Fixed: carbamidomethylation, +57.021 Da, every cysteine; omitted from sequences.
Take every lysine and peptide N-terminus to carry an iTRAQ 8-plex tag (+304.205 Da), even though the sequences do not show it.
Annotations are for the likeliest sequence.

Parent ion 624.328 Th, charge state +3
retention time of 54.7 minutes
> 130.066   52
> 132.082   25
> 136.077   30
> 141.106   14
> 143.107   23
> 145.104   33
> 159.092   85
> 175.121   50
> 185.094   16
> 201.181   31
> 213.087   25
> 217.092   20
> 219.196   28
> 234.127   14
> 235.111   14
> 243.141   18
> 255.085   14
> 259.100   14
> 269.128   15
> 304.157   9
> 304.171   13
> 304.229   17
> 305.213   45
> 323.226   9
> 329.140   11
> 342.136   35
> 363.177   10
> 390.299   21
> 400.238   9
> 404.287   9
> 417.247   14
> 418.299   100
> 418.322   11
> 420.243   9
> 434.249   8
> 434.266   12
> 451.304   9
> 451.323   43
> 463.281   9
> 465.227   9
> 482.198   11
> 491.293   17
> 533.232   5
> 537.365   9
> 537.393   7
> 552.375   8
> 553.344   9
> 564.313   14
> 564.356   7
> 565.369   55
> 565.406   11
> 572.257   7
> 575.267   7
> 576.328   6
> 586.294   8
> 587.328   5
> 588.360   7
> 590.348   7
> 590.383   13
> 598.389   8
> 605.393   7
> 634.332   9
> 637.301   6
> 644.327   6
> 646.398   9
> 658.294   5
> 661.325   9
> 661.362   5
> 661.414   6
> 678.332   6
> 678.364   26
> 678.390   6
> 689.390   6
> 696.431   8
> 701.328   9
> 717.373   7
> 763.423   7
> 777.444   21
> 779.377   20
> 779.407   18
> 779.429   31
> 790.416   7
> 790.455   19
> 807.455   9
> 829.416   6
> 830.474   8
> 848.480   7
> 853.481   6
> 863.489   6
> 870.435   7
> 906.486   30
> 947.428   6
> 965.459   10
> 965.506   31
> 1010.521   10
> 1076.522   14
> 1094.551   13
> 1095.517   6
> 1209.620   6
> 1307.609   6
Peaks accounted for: 175.121 y(1) +R, 304.157 y(2) +E, 417.247 y(3) +L, 564.313 y(4) +F, 678.364 y(5) +N, 779.407 y(6) +T, 418.299 b(1) +I, 565.369 b(2) +F, 777.444 b(4) +PD, 906.486 b(5) +E, 661.325 y(5)-NH3, 1076.522 y(8)-H2O, 390.299 a(1), 537.365 a(2), 159.092 immonium W, 305.213 intact tag
Rank 1: IFPDEWTNFLER
Match confidence: 99%
Next best: none
Modified residues: only the fixed ones; Formula: C81[13C]7H127N20[15N]O24; Theoretical neutral mass: 1869.9568 Da; Bond coverage: 10 of 11; Protein match: 1,3-beta-glucan synthase (Ahy_A04g017064, A0A445D9U5); Residues: 1126-1137; Taxon: Arachis hypogaea

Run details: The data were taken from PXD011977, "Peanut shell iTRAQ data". The sample originates from Arachis hypogaea. Conditions of this sample: run type: fraction series; material: shell; extract: high-pH reversed-phase peptide fraction; itraq channels: mixed treatment conditions. Cleaved with trypsin. The instrument in this experiment was TripleTOF 5600.